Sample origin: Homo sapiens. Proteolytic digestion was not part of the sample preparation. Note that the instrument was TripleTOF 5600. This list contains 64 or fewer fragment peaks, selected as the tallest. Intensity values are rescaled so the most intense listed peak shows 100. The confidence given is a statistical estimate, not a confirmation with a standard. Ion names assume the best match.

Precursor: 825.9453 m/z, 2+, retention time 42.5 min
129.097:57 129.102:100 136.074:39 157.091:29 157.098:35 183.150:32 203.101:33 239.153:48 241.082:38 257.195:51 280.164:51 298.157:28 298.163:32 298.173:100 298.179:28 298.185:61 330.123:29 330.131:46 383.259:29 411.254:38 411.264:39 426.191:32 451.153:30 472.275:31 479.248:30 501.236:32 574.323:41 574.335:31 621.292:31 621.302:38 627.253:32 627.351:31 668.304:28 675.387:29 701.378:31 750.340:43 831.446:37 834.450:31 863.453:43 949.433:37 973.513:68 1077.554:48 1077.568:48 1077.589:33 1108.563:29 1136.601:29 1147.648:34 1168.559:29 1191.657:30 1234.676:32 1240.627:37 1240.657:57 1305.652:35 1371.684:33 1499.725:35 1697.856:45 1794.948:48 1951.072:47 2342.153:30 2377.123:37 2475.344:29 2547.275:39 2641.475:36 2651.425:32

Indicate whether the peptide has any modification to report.
No, nothing to report.

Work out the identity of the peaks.
y5 = 621.302, y6 +E = 750.340, y7 +I = 863.453, y9 +TL = 1077.554, y10 +Y = 1240.627, b3 +SPL = 298.179, b4 +L = 411.264, b5 +Y = 574.323, b6 +T = 675.387, b3-H2O = 280.164, a2 = 157.098, imm. Y = 136.074

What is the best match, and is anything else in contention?
SPLLYTLIEKTMQN (confidence 0.99)

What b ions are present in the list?
b3, b4, b5 and b6.